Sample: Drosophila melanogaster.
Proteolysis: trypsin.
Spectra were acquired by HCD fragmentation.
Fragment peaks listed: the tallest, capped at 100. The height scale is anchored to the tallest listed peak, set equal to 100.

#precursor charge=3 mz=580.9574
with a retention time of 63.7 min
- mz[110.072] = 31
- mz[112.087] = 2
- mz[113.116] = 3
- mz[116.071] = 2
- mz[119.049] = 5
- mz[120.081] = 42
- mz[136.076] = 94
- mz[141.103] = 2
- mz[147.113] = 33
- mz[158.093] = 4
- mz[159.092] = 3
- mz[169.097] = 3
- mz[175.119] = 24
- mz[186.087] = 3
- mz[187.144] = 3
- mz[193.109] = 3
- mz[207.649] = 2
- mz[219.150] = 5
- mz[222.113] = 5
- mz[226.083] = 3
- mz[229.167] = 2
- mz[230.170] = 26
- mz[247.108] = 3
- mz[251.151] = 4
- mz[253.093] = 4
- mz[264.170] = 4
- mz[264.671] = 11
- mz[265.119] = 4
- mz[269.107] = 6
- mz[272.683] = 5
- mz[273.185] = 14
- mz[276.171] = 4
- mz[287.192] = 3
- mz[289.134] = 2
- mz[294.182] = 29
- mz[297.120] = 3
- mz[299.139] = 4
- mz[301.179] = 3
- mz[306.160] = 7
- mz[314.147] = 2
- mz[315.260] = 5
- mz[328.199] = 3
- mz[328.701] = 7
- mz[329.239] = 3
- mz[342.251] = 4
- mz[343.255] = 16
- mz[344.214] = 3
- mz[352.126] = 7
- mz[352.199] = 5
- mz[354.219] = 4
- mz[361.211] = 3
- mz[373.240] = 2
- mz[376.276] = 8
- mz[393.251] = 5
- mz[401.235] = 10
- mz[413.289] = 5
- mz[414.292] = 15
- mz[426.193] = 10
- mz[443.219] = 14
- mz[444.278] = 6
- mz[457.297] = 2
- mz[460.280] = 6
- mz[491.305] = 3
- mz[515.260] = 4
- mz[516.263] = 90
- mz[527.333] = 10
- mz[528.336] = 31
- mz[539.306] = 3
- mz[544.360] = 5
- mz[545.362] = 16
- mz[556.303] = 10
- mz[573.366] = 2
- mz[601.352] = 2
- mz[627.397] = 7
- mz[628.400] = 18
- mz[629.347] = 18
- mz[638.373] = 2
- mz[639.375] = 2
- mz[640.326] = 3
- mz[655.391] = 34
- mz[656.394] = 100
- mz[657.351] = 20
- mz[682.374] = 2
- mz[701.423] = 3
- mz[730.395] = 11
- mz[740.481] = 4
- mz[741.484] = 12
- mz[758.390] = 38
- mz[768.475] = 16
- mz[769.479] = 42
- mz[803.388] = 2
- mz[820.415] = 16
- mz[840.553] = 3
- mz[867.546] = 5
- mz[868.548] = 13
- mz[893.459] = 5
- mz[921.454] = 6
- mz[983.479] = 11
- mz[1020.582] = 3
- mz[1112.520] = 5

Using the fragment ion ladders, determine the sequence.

The neutral mass calculated from the precursor m/z 580.9574 and charge 3+ is 1739.850 Da.

We read the y series from the C-terminus, starting from water plus a proton (19.018):
y1 175.119: +156.101 = R
y2 306.160: +131.041 = M
y3 443.219: +137.059 = H
y4 556.303: +113.084 = L/I
y5 657.351: +101.048 = T
y6 820.415: +163.064 = Y
y7 983.479: +163.064 = Y
y8 1112.520: +129.041 = E
From the final y ion to the whole peptide (MH+): 628.34 = an unresolved gap

b-ion ladder, read starting at the N-terminus, from a single proton (1.007):
b1 287.192: +286.185 = G with the terminal +229.16
b2 401.235: +114.043 = N
b3 516.263: +115.028 = D
b4 629.347: +113.084 = L/I
b5 758.390: +129.043 = E
b6 921.454: +163.064 = Y

The peptide comes out as (+229.16)-GNDIEYYTIHMR, calculated mass 1739.850 Da. The ladders do not distinguish L from I.

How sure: very strong
Explained peaks: 136.076 (Y immonium); 516.263 (b3); 758.390 (b5); 110.072 (H immonium); 230.170 (whole tag); 175.119 (y1); 657.351 (y5); 629.347 (b4); 820.415 (y6); 443.219 (y3); 983.479 (y7); 730.395 (a5); 556.303 (y4); 426.193 (y3-NH3); 401.235 (b2); 306.160 (y2); 921.454 (b6); 352.199 (internal TIH); 893.459 (a6); 222.113 (y3 2+); 1112.520 (y8); 158.093 (y1-NH3); 515.260 (internal YTIH); 287.192 (b1); 640.326 (y5-NH3); 112.087 (R-NH3 immonium); 289.134 (y2-NH3); 601.352 (a4); 373.240 (a2); 803.388 (y6-NH3)